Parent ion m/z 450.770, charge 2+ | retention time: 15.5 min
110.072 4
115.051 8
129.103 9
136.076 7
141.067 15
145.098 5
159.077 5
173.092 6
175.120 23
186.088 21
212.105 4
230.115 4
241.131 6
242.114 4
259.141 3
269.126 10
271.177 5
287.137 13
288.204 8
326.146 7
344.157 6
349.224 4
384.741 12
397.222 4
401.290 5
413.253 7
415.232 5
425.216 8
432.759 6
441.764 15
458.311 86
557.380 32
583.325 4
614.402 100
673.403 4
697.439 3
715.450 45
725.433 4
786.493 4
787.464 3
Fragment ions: 115.05 -> b2, 141.07 -> internal-TG-H2O, 145.10 -> internal-AT-CO, 159.08 -> internal-TG, 173.09 -> internal-AT, 175.12 -> y1, 186.09 -> b3, 212.11 -> internal-GAT-H2O, 230.12 -> internal-GAT, 259.14 -> a4, 269.13 -> b4-H2O, 271.18 -> y2-NH3, 287.14 -> b4, 288.20 -> y2, 326.15 -> b5-H2O, 344.16 -> b5, 349.22 -> y7-H2O^2, 384.74 -> y8-H2O^2, 401.29 -> y3, 413.25 -> y9-H2O^2, 425.22 -> b6-H2O, 441.76 -> precursor-H2O^2, 458.31 -> y4, 557.38 -> y5, 614.40 -> y6, 697.44 -> y7-H2O, 715.45 -> y7, 786.49 -> y8
Assignment: GGATGVGILR (firm)
Modifications: none
Explained intensity: 89%
Bond coverage: 8 of 9

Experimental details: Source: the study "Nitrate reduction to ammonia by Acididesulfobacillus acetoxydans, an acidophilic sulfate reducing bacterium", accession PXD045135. The sample was sourced from Acididesulfobacillus acetoxydans. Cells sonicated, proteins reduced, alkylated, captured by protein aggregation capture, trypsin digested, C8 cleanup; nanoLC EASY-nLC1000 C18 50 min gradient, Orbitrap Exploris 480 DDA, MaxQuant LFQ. For digestion, trypsin was used. Instrument = Orbitrap Exploris 480; fragmentation = HCD.